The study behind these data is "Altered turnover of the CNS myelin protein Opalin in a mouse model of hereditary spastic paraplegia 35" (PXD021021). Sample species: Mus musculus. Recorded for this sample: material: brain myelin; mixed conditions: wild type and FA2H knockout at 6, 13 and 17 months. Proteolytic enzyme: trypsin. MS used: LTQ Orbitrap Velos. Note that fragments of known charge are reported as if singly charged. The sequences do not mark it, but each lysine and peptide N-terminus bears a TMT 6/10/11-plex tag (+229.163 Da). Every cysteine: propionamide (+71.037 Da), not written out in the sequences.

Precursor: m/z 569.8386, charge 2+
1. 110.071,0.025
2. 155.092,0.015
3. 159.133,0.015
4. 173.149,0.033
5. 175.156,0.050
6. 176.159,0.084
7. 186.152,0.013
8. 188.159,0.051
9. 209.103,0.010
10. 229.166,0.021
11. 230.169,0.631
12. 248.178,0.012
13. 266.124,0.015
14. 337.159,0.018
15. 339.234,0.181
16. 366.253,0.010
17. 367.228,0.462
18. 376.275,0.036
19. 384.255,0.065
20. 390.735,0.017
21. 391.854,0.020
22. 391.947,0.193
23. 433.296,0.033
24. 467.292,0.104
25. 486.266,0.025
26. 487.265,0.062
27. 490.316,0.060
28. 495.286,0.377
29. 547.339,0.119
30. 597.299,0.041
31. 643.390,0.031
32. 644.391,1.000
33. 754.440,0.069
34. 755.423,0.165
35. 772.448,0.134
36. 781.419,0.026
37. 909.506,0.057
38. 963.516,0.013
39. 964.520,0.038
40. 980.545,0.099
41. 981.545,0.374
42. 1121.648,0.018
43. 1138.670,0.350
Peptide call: HQPGGGK
Confidence in the match: 99%
PTMs: only the fixed ones
Calculated mass: 1137.6660 Da
Share of listed intensity explained: 71%
From protein: Microtubule-associated protein tau (Mapt, P10637)
Residues: 560-566
Taxon: Mus musculus
Marked peaks: {"644.391": "y(5)", "230.169": "whole tag", "367.228": "b(1)", "495.286": "b(2)", "1138.670": "precursor", "339.234": "a(1)", "755.423": "y(6)-NH3", "772.448": "y(6)", "547.339": "y(4)", "467.292": "a(2)", "490.316": "y(3)", "376.275": "y(1)", "433.296": "y(2)", "110.071": "imm H"}